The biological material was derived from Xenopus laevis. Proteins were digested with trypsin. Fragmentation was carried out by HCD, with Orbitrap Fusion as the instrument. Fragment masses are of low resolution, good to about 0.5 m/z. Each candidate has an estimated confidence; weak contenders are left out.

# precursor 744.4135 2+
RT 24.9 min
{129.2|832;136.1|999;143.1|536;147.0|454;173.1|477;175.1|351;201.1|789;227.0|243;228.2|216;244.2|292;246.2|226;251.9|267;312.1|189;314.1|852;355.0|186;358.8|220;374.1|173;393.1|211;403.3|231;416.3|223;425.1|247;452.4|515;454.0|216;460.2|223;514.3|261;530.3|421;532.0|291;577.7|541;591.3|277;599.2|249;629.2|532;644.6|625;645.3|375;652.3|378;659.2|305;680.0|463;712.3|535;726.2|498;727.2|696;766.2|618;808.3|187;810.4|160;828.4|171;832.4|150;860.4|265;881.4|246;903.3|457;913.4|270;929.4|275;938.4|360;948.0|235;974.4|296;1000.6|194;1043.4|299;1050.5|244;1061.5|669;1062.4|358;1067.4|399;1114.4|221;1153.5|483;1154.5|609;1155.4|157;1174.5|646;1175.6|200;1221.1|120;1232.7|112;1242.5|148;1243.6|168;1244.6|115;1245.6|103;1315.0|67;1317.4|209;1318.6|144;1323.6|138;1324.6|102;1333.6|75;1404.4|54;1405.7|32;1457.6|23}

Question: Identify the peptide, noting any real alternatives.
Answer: SLLLSAHGGYDKVK
Chance of being right: 0.99

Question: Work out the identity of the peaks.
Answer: 136.1 immonium Y, 147.0 y1, 173.1 a2, 201.1 b2, 246.2 y2, 314.1 b3, 374.1 y3, 452.4 y8++, 514.3 b5, 644.6 y12++, 652.3 y5, 766.2 y7, 903.3 y8, 974.4 y9, 1043.4 y10-H2O, 1061.5 y10, 1062.4 y10 M+1, 1114.4 b11, 1174.5 y11, 1175.6 y11 M+1, 1242.5 b12, 1323.6 b13-H2O

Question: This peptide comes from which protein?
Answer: Enoyl reductase (ER) domain-containing protein (XELAEV_18043844mg, A0A974BXQ3), residues 75 to 88 (not unique: other genes encoding it, 1).